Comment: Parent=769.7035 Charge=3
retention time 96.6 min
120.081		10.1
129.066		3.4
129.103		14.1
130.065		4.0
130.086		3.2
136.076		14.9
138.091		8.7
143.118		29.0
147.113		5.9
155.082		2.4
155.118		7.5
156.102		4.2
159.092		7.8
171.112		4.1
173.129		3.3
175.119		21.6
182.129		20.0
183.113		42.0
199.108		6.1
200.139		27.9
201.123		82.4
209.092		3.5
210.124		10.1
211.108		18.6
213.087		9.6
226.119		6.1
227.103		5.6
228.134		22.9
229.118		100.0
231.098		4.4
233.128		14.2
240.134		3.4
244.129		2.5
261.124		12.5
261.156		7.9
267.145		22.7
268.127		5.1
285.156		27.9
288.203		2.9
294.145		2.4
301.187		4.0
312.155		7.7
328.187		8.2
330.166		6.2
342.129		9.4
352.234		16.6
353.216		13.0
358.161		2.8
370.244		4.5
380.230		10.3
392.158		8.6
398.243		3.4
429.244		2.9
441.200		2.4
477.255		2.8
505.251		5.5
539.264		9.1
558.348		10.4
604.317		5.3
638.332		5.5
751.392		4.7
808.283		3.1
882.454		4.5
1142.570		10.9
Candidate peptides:
1) VEVETPEDYMGDVIGDLNRR [possible, 60%]
Neutral mass: 2306.089 Da
Fragment annotation:
m/z 175.119: y1
m/z 558.348: y4
m/z 229.118: b2
m/z 328.187: b3
m/z 211.108: b2-H2O
m/z 201.123: a2
m/z 312.155: internal VET-H2O
m/z 330.166: internal VET
m/z 342.129: internal PED
m/z 358.161: internal EVE
m/z 136.076: immonium Y

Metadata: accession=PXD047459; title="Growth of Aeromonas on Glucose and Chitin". Organisms in this study: Aeromonas bestiarum and Aeromonas rivuli. Sample details: strain: DSM 13956; material: culture supernatant (secretome); medium: M9 minimal medium with amorphous chitin 0.5 g/L. Digestion protease: trypsin. Note that the data were acquired on Q Exactive HF with HCD fragmentation.